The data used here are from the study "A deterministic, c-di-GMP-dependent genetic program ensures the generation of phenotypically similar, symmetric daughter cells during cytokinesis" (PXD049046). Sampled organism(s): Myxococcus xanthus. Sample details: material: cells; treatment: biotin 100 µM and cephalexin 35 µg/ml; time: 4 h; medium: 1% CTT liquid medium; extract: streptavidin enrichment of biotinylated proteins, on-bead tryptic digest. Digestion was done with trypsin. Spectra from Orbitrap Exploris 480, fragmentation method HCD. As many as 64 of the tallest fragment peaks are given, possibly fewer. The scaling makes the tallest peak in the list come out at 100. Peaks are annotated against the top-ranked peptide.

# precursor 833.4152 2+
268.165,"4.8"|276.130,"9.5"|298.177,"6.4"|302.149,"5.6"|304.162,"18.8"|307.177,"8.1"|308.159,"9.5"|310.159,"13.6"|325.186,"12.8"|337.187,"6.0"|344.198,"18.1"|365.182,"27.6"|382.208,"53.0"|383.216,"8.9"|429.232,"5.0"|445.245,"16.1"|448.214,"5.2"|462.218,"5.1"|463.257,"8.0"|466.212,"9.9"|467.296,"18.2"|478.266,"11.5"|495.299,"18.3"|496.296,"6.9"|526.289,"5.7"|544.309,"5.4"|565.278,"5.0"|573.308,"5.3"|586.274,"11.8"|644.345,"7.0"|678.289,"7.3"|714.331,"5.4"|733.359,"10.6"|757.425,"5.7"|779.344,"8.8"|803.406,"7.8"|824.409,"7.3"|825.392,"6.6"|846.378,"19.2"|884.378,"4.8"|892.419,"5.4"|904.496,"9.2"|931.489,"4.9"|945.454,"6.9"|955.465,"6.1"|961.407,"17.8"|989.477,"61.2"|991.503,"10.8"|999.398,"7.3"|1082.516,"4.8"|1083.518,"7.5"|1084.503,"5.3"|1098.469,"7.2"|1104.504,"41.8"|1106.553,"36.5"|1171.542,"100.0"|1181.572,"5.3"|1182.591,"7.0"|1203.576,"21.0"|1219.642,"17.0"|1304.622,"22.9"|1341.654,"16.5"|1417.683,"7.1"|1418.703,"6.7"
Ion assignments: b3-H2O 344.198 | int(ITVD) 429.232 | b4-H2O 445.245 | y4 462.218 | b4 463.257 | b5-H2O 544.309 | y6 678.289 | y7 779.344 | precursor-H2O(2+) 824.409 | y8 892.419 | y9 989.477 | y10 1104.504 | y11 1203.576 | y12 1304.622 | y13 1417.683
Proposed peptides:
- FTITVDPLTTDADEK (0.50)
- FTLTVDPLTTDADEK (0.50)
Precursor neutral mass: 1664.816 Da